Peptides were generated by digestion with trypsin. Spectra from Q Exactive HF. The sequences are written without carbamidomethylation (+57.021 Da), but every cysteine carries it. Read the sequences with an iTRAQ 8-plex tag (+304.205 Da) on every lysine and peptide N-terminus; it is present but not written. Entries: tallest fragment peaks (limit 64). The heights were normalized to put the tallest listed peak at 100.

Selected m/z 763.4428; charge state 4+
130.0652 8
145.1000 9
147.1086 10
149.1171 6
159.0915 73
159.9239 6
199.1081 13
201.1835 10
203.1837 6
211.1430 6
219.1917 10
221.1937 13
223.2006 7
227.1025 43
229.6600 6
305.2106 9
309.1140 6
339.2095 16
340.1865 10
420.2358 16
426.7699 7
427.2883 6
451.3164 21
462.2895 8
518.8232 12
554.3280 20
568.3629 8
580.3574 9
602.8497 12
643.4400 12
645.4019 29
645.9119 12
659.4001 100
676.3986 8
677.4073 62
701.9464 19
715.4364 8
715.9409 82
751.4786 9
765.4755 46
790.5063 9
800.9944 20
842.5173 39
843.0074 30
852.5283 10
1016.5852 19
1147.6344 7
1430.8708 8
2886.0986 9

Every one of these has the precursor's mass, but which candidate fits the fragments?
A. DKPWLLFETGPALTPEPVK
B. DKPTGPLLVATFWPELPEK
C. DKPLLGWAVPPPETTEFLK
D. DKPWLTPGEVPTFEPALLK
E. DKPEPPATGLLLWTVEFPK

Choice B (DKPTGPLLVATFWPELPEK). b and y ions matched in the spectrum: 4 for A, 15 for B, 4 for C, 4 for D and 4 for E.

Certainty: 99%
Fragment ions: 451.3164 = y_1+; 580.3574 = y_2+; 677.4073 = y_3+; 339.2095 = y_3++; 1016.5852 = y_6+; 420.2358 = b_1+; 852.5283 = b_2+; 426.7699 = b_2++; 554.3280 = b_5++; 602.8497 = b_6++; 659.4001 = b_7++; 1430.8708 = b_8+; 715.9409 = b_8++; 765.4755 = b_9++; 800.9944 = b_10++; 842.5173 = b_11-H2O++; 843.0074 = b_11-NH3++; 199.1081 = int(PT); 211.1430 = int(PL); 227.1025 = int(PE); 340.1865 = int(PEL); 159.0915 = immonium W; 305.2106 = whole tag